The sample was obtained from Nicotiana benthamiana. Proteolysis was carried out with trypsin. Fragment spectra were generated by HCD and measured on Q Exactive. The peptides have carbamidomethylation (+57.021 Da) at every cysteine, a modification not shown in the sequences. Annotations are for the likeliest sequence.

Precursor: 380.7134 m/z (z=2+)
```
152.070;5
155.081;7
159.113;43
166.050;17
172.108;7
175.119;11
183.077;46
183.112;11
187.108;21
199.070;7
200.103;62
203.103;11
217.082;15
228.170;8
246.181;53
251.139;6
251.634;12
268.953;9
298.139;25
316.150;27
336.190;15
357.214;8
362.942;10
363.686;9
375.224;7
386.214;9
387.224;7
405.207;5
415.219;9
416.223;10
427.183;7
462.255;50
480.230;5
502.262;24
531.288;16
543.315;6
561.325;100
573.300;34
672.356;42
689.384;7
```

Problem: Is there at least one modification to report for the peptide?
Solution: No, nothing to report.

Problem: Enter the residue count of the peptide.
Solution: Peptide length = 7 residues.

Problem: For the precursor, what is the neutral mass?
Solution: 759.412 Da. Working: subtract the proton mass 1.00728 from the m/z, then multiply by 2.

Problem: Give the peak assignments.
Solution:
246.181  y2
375.224  y3
462.255  y4
561.325  y5
689.384  y6
200.103  b2
228.170  y2-18
357.214  y3-18
543.315  y5-18
672.356  y6-17
336.190  y6-18(2+)
183.077  b2-17
172.108  a2
159.113  int(VS-28)
187.108  int(VS)
199.070  int(SE-18)
217.082  int(SE)
298.139  int(VSE-18)
316.150  int(VSE)
415.219  int(VSEV)

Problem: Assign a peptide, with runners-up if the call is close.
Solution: {"AQVSEVK": "99%"}

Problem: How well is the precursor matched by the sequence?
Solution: We calculate m/z 380.7136, so the error is -0.6 ppm.

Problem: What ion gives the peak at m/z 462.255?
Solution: The peak at m/z 462.255 is the ion y4, which here means the last 4 residues (SEVK), charge 1+.